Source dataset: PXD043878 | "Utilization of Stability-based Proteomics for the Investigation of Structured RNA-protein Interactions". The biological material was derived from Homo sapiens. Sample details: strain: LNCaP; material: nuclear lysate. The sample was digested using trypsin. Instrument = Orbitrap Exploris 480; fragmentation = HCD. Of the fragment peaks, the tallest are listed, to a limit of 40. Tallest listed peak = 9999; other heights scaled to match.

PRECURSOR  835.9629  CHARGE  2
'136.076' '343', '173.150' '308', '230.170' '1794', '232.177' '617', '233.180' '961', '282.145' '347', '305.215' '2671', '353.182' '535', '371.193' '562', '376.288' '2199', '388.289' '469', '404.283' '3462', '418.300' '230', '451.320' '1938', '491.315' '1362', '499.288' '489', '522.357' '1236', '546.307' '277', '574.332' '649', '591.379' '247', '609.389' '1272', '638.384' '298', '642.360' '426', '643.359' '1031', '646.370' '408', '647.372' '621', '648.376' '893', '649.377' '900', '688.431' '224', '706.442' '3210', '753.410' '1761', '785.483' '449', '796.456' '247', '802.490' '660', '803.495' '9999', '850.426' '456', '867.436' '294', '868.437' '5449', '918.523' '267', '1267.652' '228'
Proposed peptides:
* (tmtpro)-VSFDDPPSAK(tmtpro)	99%
Modifications: a TMTpro tag on the N-terminus and a TMTpro tag on K10
Elemental formula: C63[13C]14H121N13[15N]4O23
Monoisotopic mass: 1669.9172 Da
Mass error: -3.6 ppm
Explained intensity: 76%
Backbone bonds with an ion: 9 of 9
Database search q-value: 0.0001
Neutral mass: 1669.911 Da
Peptide ends: one end was not made by the enzyme
Residues whose order the peaks leave open: none
Labelled peaks:
'136.076' '343' ?, '173.150' '308' ?, '230.170' '1794' ?, '232.177' '617' ?, '233.180' '961' ?, '282.145' '347' int. PPS, '305.215' '2671' tag ion, '353.182' '535' int. PPSA, '371.193' '562' ?, '376.288' '2199' a1, '388.289' '469' ?, '404.283' '3462' b1, '418.300' '230' ?, '451.320' '1938' y1, '491.315' '1362' b2, '499.288' '489' ?, '522.357' '1236' y2, '546.307' '277' ?, '574.332' '649' ?, '591.379' '247' y3-H2O, '609.389' '1272' y3, '638.384' '298' b3, '642.360' '426' ?, '643.359' '1031' ?, '646.370' '408' ?, '647.372' '621' ?, '648.376' '893' ?, '649.377' '900' ?, '688.431' '224' y4-H2O, '706.442' '3210' y4, '753.410' '1761' b4, '785.483' '449' y5-H2O, '796.456' '247' ?, '802.490' '660' ?, '803.495' '9999' y5, '850.426' '456' b5-H2O, '867.436' '294' ?, '868.437' '5449' b5, '918.523' '267' y6, '1267.652' '228' y9